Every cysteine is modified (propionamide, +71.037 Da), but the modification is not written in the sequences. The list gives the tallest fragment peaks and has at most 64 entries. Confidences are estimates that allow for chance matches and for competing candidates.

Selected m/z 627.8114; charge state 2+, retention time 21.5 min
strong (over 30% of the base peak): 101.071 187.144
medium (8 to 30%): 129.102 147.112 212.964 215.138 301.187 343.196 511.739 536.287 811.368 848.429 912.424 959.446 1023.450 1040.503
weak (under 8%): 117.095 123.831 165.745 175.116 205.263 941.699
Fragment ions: {"a2": 187.144, "Q immonium": 101.071, "y1-18": 129.102, "b2": 215.138, "y8-18^2+": 511.739, "y1": 147.112, "y7": 912.424, "y7-64": 848.429, "y6": 811.368, "y8-17": 1023.450, "y4": 536.287, "b3": 343.196}
Candidate: TLQTM[Oxidation]QNFQK
P(correct): 99%
Chemical formula: C53H87N15O18S; Mass error: +0.7 ppm; Share of listed intensity explained: 75%; Bonds covered: 5 of 9; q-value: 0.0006; From protein: Charged multivesicular body protein 2b (CHMP2B, Q3SX42); Position in protein: 121-130; Measured neutral mass: 1253.608 Da; Order not fixed by the main ion series: T1-L2, M5-Q6, N7-Q9

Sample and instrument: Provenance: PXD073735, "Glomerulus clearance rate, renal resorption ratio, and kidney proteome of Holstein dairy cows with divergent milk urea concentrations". The analysed material came from Bos taurus. The sample: strain: German Holstein; material: kidney cortex and medulla; medium: total mixed ration, 15% crude protein. enzyme=trypsin. Acquisition instrument: Q Exactive HF.